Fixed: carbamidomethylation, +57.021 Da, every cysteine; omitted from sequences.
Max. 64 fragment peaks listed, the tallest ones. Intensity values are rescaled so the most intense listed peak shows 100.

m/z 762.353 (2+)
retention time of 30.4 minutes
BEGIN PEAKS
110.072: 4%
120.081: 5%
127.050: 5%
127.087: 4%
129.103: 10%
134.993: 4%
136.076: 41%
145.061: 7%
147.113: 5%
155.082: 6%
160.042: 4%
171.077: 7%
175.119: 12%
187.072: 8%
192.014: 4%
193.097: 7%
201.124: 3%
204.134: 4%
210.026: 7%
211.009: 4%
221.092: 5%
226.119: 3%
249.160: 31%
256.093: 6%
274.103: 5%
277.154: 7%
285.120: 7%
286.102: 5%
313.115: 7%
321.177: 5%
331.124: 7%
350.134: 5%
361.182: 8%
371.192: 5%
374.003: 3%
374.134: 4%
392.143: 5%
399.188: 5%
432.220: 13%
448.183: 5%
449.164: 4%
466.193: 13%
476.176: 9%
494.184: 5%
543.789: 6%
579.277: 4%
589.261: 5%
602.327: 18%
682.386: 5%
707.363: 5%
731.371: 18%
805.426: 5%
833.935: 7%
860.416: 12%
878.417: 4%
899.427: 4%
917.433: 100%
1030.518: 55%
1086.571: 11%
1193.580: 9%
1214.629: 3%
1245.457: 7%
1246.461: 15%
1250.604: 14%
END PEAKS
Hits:
1. GSEGYLGEEGIAGER [99%]
PTMs: none | Elemental formula: C63H98N18O26 | Theoretical neutral mass: 1522.6900 Da | Intensity explained: 70% | Bonds covered: 11 of 14 | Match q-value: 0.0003 | Taxon: Homo sapiens | Neutral mass: 1522.691 Da
Ion assignments: b2-H2O (127.050), Y immonium (136.076), b2 (145.061), y1 (175.119), int. EG (187.072), int. GY-CO (193.097), int. GY (221.092), int. YL-CO (249.160), b3-H2O (256.093), b3 (274.103), int. YL (277.154), b4-H2O (313.115), b4 (331.124), int. EGY (350.134), y3 (361.182), int. EGIA (371.192), y4 (432.220), a5 (466.193), b5-H2O (476.176), b5 (494.184), b6-H2O (589.261), y6 (602.327), y7 (731.371), y8 (860.416), y9-H2O (899.427), y9 (917.433), y10 (1030.518), y11 (1193.580), y12 (1250.604)

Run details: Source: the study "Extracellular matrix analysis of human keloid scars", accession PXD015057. The sample material stems from Homo sapiens. The sample: material: dermis (de-epithelialized skin); extract: 0.5 M sodium chloride (loosely bound ECM fraction). For digestion, trypsin was used. Instrument for these spectra: Q Exactive.